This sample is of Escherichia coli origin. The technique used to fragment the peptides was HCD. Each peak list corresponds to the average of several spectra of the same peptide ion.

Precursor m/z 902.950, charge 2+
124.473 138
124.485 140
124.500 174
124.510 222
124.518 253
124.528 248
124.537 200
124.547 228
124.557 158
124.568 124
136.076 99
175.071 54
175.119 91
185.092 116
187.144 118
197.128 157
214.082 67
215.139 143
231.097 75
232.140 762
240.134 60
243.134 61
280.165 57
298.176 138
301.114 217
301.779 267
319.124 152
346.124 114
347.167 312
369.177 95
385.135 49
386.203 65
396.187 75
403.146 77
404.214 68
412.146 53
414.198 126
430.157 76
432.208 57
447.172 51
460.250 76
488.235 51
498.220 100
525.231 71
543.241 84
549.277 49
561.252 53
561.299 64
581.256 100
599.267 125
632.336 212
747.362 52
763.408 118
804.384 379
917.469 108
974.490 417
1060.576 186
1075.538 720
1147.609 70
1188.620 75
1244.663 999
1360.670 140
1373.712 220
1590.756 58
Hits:
* ITTEDGITGLGDATLN(+0.98)GR (prob. 99%)
Mods: deamidation on N16 | Bonds covered: 14 of 17 | Protein match: Starvation-sensing protein RspA (rspA, P38104) | Protein positions: 22-39
Annotation:
  175.119 y1
  187.144 a2
  197.128 b2-H2O
  215.139 b2
  231.097 int TE
  232.140 y2
  298.176 b3-H2O
  346.124 int TED
  347.167 y3
  403.146 int TEDG
  447.172 int TTED
  460.250 y4
  561.299 y5
  599.267 b6-H2O
  632.336 y6
  747.362 y7
  804.384 y8
  917.469 y9
  974.490 y10
  1075.538 y11
  1188.620 y12
  1360.670 y14
  1590.756 y16